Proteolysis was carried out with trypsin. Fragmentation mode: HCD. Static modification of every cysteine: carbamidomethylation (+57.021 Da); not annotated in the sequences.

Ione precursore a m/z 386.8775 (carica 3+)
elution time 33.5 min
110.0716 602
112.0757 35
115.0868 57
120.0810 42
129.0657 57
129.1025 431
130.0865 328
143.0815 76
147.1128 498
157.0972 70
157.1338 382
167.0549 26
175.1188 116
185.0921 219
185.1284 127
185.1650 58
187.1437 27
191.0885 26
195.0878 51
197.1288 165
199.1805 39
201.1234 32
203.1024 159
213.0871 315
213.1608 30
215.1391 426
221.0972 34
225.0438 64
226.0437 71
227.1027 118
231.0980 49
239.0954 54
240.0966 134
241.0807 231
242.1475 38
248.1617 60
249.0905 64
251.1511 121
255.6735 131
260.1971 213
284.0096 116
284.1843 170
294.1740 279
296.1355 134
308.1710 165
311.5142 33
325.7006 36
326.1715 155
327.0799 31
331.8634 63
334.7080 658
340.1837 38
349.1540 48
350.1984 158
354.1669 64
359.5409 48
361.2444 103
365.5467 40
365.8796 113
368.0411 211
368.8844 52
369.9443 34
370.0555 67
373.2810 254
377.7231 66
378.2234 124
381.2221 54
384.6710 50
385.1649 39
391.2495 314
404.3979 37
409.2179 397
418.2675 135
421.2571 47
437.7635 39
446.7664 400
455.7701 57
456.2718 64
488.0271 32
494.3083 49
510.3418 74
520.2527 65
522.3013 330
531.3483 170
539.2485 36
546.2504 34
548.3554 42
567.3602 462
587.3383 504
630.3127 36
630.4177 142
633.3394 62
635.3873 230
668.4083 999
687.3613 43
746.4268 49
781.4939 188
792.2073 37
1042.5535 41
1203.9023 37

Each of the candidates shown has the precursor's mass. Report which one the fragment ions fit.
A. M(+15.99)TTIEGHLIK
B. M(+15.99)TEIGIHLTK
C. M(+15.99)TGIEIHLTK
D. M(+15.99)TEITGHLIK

(D)

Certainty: 0.99
Interpreted peaks:
imm H 110.07
y1-H2O 129.10
y1-NH3 130.09
y1 147.11
b2-CH4SO 185.09
y3^2 187.14
a2 221.10
b2 249.09
y4^2 255.67
y2 260.20
y5^2 284.18
internal TGH 296.14
internal GHL 308.17
y6-H2O^2 325.70
y6^2 334.71
p-CH4SO^3 365.55
y3 373.28
b7-H2O^2 384.67
y7^2 391.25
internal ITGH 409.22
internal GHLI 421.26
y8-H2O^2 446.77
y8^2 455.77
y8^2 isotope 456.27
y4 510.34
y5 567.36
y6 668.41
y7 781.49